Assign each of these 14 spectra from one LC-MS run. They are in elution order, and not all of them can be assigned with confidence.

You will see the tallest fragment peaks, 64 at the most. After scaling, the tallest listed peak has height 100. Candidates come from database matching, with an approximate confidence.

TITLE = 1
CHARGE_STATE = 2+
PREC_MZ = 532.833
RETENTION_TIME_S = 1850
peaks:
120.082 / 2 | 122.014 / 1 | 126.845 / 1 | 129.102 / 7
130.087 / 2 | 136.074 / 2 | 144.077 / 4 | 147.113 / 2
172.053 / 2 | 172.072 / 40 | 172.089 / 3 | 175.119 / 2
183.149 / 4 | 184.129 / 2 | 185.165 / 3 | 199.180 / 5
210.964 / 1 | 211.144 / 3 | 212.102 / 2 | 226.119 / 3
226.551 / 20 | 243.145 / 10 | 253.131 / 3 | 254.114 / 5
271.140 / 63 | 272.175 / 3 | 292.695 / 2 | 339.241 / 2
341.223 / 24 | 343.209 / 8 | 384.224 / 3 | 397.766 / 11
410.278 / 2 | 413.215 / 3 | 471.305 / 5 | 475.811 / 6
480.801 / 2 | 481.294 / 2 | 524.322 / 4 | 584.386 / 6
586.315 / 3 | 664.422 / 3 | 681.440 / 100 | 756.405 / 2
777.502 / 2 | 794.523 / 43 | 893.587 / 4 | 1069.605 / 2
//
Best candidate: NGVLPLKAPR (99%)
From protein: beta-glucosidase (FOMPIDRAFT_1131187, S8DS52)
Assigned peaks: a2 144.077, b2 172.072, y1 175.119, int(LP-CO) 183.149, int(LP) 211.144, a3 243.145, b3-H2O 253.131, b3-NH3 254.114, b3 271.140, y2 272.175, y5^2+ 292.695, int(PLK) 339.241, y6^2+ 341.223, y3 343.209, b4 384.224, y7^2+ 397.766, int(PLKA) 410.278, y4 471.305, y9^2+ 475.811, p-NH3^2+ 524.322, y5 584.386, y6 681.440, y7-NH3 777.502, y7 794.523, y8 893.587

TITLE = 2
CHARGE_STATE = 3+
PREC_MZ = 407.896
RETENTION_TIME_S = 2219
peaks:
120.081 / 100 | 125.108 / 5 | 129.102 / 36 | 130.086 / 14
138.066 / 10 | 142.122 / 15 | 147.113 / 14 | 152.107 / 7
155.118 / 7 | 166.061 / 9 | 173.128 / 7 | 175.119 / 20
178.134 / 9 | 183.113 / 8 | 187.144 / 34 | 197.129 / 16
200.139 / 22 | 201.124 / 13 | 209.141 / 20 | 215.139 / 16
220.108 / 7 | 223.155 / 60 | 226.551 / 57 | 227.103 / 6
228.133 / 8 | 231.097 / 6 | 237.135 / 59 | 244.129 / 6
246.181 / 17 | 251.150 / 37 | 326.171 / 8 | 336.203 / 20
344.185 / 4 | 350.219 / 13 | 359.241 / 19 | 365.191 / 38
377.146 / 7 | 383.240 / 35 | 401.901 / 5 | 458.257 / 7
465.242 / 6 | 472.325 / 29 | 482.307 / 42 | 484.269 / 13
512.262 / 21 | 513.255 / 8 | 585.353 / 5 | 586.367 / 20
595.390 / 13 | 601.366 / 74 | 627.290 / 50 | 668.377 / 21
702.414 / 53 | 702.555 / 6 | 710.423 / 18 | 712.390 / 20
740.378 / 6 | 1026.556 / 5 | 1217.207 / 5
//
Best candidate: HLNFVEPLPR (95%)
From protein: Sec1-like protein (DAEQUDRAFT_720163, A0A165UIQ4)
Assigned peaks: immonium F 120.081, y1 175.119, a2 223.155, b2 251.150, int(VEP) 326.171, b3 365.191, p-H2O^3+ 401.901, y4 482.307, a4 484.269, b4 512.262, y6 710.423, b6 740.378

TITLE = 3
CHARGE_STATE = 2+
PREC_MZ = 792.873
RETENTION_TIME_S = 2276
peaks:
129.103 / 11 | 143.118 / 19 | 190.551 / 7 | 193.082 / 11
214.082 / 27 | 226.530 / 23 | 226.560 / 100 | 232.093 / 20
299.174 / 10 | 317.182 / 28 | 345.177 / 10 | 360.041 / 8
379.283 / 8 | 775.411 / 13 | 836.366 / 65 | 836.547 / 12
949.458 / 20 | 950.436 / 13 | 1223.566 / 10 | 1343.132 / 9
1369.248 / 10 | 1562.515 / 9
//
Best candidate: SSGIQYLPKDESSSS (90%)
From protein: ribonuclease T2 (FOMPIDRAFT_1116215, S8EET7)
Assigned peaks: y2 193.082, b3-H2O 214.082, b3 232.093, int(GIQ) 299.174, a4 317.182, b4 345.177, y8 836.366, y9 949.458

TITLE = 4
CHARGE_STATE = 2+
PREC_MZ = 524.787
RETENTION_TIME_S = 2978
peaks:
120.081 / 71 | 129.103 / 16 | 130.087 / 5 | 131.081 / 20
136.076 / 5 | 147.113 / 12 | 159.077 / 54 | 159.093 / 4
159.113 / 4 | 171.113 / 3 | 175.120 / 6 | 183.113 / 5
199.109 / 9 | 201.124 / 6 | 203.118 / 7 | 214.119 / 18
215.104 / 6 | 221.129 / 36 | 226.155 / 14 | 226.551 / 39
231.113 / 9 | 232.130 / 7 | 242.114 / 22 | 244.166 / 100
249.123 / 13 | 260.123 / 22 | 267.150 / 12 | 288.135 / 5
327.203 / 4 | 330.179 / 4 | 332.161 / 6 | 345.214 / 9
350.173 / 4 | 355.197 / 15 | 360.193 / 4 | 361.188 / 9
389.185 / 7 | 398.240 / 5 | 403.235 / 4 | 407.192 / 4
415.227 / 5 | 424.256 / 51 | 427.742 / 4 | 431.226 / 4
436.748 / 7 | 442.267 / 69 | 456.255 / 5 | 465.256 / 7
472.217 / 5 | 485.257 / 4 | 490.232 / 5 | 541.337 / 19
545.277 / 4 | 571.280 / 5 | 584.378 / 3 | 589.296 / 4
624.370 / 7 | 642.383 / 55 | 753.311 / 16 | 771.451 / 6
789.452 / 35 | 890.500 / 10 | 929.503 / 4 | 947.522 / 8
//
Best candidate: TGTFTVPTPK (99%)
Assigned peaks: immonium F 120.081, y1-H2O 129.103, y1-NH3 130.087, a2 131.081, y1 147.113, b2 159.077, int(PT-CO) 171.113, int(TV-H2O) 183.113, int(PT) 199.109, int(TV) 201.124, int(TF-CO) 221.129, y2-H2O 226.155, int(TF-H2O) 231.113, a3 232.130, b3-H2O 242.114, y2 244.166, int(TF) 249.123, b3 260.123, y3-H2O 327.203, int(TFT-H2O) 332.161, y3 345.214, int(TFT) 350.173, b4-H2O 389.185, b4 407.192, y4-H2O 424.256, y8-H2O^2+ 436.748, y4 442.267, y9-H2O^2+ 465.256, b5-H2O 490.232, y5 541.337, b6-H2O 589.296, y6-H2O 624.370, y6 642.383, y7 789.452, y8 890.500, y9-H2O 929.503, y9 947.522

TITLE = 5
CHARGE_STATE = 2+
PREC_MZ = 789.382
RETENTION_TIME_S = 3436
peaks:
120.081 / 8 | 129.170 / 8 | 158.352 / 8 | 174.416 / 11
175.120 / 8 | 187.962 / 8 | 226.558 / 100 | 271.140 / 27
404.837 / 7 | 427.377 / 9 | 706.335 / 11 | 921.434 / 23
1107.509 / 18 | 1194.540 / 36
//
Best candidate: VGNLSWNTTDDSLR (90%)
From protein: RRM domain-containing protein (FOMPIDRAFT_1022753, S8FWH4)
Assigned peaks: y1 175.120, b3 271.140, y6 706.335, y8 921.434, y9 1107.509, y10 1194.540

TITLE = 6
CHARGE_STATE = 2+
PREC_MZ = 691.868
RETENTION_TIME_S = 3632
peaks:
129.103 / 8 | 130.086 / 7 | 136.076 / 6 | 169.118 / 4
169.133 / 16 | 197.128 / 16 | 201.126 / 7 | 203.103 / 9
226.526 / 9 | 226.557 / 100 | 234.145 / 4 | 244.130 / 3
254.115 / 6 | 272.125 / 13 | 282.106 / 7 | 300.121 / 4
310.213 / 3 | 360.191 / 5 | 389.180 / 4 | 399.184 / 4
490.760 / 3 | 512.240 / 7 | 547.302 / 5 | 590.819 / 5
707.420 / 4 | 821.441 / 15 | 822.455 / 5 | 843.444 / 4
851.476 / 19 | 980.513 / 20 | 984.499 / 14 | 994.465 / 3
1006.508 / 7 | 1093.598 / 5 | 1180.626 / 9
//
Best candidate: TTSLEGSGFKVTR (90%)
From protein: Alcohol dehydrogenase iron-type/glycerol dehydrogenase GldA domain-containing protein (FOMPIDRAFT_1024639, S8FJF4)
Assigned peaks: b2 203.103, b3-H2O 272.125, y9^2+ 490.760, y10^2+ 547.302, y11^2+ 590.819, y6 707.420, y8 851.476, y9 980.513, y10 1093.598, y11 1180.626

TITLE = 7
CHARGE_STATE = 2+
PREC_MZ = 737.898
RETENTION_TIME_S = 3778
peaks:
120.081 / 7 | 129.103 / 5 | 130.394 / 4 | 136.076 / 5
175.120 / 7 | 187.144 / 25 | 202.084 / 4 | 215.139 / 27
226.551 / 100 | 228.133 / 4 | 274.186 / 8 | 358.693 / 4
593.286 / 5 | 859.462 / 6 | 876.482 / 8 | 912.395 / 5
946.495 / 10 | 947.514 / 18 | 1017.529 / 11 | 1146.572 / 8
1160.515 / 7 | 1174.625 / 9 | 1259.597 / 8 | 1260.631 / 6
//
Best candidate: TLLEASASVANLER picked at isotope +1 (90%) / NSVNIASLTASEIR (5%)
More than one peptide fits the precursor and some of the fragments.
From protein: Uncharacterized protein (FOMPIDRAFT_1144623, S8FU09)
Assigned peaks, assuming the first: y1 175.120, a2 187.144, b2 215.139, y8 859.462, y9 946.495, y10 1017.529, y11 1146.572

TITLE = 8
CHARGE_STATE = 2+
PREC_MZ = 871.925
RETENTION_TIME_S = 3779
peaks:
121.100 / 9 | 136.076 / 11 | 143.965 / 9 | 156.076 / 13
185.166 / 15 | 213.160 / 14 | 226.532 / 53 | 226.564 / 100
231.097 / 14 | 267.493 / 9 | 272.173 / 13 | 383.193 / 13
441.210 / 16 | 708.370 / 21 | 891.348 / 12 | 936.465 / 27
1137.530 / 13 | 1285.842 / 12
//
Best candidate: LVTEYNSPMPAVDVAH (90%)
From protein: NAD-binding protein (FOMPIDRAFT_160588, S8FYR4)
Assigned peaks: immonium Y 136.076, y1 156.076, a2 185.166, b2 213.160, int(PAVD) 383.193, y4 441.210, y7 708.370, y9 936.465, y11 1137.530

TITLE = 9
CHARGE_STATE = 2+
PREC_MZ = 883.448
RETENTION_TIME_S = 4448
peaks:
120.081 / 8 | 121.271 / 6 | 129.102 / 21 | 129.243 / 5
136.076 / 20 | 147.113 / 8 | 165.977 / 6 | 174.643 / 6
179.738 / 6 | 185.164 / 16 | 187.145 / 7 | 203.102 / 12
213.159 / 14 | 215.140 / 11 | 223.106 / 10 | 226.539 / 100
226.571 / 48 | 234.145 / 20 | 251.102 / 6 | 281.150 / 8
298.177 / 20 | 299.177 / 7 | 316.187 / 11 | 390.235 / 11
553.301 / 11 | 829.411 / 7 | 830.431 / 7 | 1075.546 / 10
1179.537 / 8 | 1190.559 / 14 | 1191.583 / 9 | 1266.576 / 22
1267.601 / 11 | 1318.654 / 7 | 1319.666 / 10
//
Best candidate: TTIMKDFVEFYGVSK picked at isotope +1 (99%)
From protein: Alpha-1,4 glucan phosphorylase (FOMPIDRAFT_1124792, S8FLU7)
Assigned peaks: immonium F 120.081, y1-H2O 129.102, immonium Y 136.076, y1 147.113, b2 203.102, y2 234.145, b3-H2O 298.177, b3 316.187, y4 390.235, y5 553.301, y7 829.411, y9 1075.546, y11 1318.654, y11 iso1 1319.666

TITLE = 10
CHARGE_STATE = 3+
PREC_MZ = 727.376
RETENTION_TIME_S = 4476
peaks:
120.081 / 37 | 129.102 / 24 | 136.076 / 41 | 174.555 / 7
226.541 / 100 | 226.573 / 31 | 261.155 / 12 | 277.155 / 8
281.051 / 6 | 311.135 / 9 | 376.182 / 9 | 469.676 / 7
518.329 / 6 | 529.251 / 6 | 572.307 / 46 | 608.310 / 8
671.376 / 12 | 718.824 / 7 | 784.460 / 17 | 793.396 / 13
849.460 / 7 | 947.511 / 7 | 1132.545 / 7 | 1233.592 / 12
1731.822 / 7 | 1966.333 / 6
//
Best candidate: KVPESDEITSFYLVPVDGGK (90%)
From protein: nitric oxide dioxygenase (FOMPIDRAFT_1133164, S8DUY9)
Assigned peaks: immonium F 120.081, y1-H2O 129.102, immonium Y 136.076, y3 261.155, int(YL) 277.155, y4 376.182, y6 572.307, b11-H2O^2+ 608.310, y7 671.376, y8 784.460, y9 947.511, b11 1233.592

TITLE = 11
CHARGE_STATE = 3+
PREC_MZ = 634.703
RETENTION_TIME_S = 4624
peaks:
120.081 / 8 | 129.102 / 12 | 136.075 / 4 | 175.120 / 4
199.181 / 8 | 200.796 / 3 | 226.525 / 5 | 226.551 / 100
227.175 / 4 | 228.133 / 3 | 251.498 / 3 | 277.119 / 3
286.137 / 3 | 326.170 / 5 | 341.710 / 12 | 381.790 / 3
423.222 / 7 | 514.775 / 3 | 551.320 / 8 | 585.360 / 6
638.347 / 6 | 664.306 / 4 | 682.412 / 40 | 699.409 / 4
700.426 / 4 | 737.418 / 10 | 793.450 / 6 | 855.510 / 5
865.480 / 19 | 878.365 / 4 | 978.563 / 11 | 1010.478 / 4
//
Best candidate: KPLPDSVQILEPPLDKI (90%)
From protein: 40S ribosomal protein S3 (DAEQUDRAFT_659328, A0A165UB57)
Assigned peaks: int(LPD) 326.170, y6^2+ 341.710, int(PLPD) 423.222, b5 551.320, y5 585.360, b6 638.347, y6 682.412, b7 737.418, y7-H2O 793.450, b8 865.480, b9 978.563

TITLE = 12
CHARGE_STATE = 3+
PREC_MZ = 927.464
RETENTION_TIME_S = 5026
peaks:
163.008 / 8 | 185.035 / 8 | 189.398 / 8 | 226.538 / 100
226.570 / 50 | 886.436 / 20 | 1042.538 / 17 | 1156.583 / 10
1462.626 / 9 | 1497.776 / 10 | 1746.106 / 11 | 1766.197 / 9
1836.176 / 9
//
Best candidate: TVGHPVETSC(cam)TILDLNGVSISNFYR picked at isotope +1 (60%)
Assigned peaks: y7 886.436, y9 1042.538, y10 1156.583, y13 1497.776

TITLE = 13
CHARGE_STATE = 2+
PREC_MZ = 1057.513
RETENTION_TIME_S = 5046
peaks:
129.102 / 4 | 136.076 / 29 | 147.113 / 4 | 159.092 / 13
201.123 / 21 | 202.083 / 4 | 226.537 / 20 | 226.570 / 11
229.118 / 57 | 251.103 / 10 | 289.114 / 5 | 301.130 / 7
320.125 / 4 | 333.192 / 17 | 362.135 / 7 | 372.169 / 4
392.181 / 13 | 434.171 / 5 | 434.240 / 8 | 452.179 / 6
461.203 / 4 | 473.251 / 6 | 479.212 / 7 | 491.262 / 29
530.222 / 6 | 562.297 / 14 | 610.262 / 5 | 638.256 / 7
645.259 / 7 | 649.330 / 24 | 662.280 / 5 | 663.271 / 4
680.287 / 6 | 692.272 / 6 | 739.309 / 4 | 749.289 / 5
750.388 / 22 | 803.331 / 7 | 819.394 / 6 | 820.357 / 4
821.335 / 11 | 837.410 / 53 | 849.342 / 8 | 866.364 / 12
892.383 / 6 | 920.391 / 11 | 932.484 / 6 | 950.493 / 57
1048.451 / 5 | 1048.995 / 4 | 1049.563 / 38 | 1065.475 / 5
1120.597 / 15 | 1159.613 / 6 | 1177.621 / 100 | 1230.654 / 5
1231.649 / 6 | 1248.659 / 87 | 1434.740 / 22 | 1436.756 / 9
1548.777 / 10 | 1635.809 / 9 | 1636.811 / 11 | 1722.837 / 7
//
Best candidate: VEYSSNWAGAVLSTSAGTWK (99%)
From protein: Aspergillopepsin (FOMPIDRAFT_1022551, S8FPQ4)
Assigned peaks: y1-H2O 129.102, immonium Y 136.076, y1 147.113, immonium W 159.092, a2 201.123, int(SN) 202.083, b2 229.118, int(YS) 251.103, int(SSN) 289.114, int(NW) 301.130, y2 333.192, int(NWA) 372.169, b3 392.181, y3 434.240, int(YSSN) 452.179, b4-H2O 461.203, y4-H2O 473.251, b4 479.212, y4 491.262, y5 562.297, y6 649.330, b6-H2O 662.280, b6 680.287, y8-H2O 819.394, y8 837.410, b7-NH3 849.342, b7 866.364, y9-H2O 932.484, y9 950.493, p-NH3^2+ 1048.995, y10 1049.563, y11 1120.597, y12-H2O 1159.613, y12 1177.621, y13-H2O 1230.654, y13-H2O iso1 1231.649, y13 1248.659, y14 1434.740, y15 1548.777, y16 1635.809, y16 iso1 1636.811, y17 1722.837

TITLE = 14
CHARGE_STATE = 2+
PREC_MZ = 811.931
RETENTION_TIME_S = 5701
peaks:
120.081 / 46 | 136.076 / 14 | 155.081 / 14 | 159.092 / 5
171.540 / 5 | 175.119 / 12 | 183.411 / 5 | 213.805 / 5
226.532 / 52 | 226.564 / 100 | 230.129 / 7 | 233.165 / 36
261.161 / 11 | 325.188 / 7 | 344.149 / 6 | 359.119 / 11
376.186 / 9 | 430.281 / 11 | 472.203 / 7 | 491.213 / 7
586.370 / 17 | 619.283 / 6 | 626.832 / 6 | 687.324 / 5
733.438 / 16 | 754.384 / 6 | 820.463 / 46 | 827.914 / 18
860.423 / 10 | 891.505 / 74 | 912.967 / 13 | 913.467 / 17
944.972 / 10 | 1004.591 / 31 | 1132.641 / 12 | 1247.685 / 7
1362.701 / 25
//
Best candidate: FLDDQLASFGVAGLR(me) (25%)
Assigned peaks: immonium F 120.081, a2 233.165, b2 261.161, int(DDQ) 359.119, b3 376.186, y4 430.281, int(LDDQ) 472.203, b4 491.213, y6 586.370, b5 619.283, y7 733.438, y8 820.463, y9 891.505, y10 1004.591, y11 1132.641, y12 1247.685, y13 1362.701

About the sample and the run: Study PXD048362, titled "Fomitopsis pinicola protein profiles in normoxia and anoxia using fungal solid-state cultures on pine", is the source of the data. The sample was sourced from Fomitopsis pinicola. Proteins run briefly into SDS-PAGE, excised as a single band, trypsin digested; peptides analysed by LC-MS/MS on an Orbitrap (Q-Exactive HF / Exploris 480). The enzyme used for digestion was trypsin. Instrument: Orbitrap Exploris 480.